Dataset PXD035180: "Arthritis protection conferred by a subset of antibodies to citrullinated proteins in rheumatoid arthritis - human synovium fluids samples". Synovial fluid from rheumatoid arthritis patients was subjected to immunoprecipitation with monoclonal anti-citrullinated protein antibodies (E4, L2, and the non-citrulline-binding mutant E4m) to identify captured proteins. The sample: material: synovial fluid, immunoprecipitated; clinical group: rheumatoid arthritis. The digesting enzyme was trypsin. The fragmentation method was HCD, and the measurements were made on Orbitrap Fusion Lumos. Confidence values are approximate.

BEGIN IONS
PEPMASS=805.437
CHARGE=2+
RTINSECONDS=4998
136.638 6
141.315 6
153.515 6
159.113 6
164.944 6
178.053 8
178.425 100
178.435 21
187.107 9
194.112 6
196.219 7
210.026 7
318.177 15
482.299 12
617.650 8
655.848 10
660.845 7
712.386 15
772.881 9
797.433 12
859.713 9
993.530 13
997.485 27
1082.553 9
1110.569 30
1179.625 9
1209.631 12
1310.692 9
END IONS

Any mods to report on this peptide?
The answer is no.

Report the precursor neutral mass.
In daltons, 1608.859, from (m/z − 1.00728) × 2.

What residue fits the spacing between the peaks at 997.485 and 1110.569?
The interval measures 113.084 and matches leucine or isoleucine (L/I), residue mass 113.084.

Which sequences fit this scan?
SVLTVLHQDWLNGK
Estimated confidence: confident, 99%

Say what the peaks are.
- a2+, 159.113
- b2+, 187.107
- y3+, 318.177
- b5-H2O+, 482.299
- y11++, 655.848
- y12++, 712.386
- b9+, 993.530
- y8+, 997.485
- y9+, 1110.569
- b10+, 1179.625
- y10+, 1209.631
- y11+, 1310.692

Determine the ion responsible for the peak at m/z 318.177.
The ion observed at m/z 318.177 is y3+. It represents the last 3 residues (NGK), charge 1+.